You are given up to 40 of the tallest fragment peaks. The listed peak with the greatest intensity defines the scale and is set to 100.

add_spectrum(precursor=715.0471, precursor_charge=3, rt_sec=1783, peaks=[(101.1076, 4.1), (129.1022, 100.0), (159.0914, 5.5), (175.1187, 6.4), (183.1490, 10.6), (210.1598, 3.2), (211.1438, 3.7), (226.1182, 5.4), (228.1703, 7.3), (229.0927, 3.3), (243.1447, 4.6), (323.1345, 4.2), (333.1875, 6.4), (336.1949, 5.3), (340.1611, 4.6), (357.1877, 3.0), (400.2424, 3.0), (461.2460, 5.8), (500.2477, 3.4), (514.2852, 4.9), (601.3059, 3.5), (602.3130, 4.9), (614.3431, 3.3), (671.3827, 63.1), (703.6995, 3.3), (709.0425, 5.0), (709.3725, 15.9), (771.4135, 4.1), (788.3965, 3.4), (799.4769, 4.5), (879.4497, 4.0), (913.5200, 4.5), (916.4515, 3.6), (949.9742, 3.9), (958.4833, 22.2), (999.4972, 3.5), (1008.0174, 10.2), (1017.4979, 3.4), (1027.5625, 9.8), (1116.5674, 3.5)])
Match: KVGTSEWQTVNNKPIQGTR
Assignment confidence: very strong, 99%
Also possible: none close
Calculated mass: 2142.1182 Da | Share of listed intensity explained: 65% | Bond coverage: 14 of 18 | Taxon: Homo sapiens | Measured neutral mass: 2142.119 Da
Assigned peaks:
- y1, 175.1187
- y3, 333.1875
- y4, 461.2460
- y6, 671.3827
- y6(2+), 336.1949
- y7, 799.4769
- y7(2+), 400.2424
- y8, 913.5200
- y9, 1027.5625
- y9(2+), 514.2852
- y11(2+), 614.3431
- y13(2+), 771.4135
- y15(2+), 879.4497
- y17(2+), 958.4833
- y18(2+), 1008.0174
- b2, 228.1703
- b6, 602.3130
- b7, 788.3965
- b8, 916.4515
- b9, 1017.4979
- b10, 1116.5674
- y17-NH3(2+), 949.9742
- b2-H2O, 210.1598
- b2-NH3, 211.1438
- b9-H2O, 999.4972
- b9-H2O(2+), 500.2477
- a1, 101.1076
- parent-H2O(3+), 709.0425
- parent-NH3(3+), 709.3725
- int. NN, 229.0927
- int. NK, 243.1447
- int. NNK, 357.1877
- Imm-W, 159.0914

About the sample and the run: The biological source of the sample is Homo sapiens. The protease here was trypsin. Acquired with HCD fragmentation.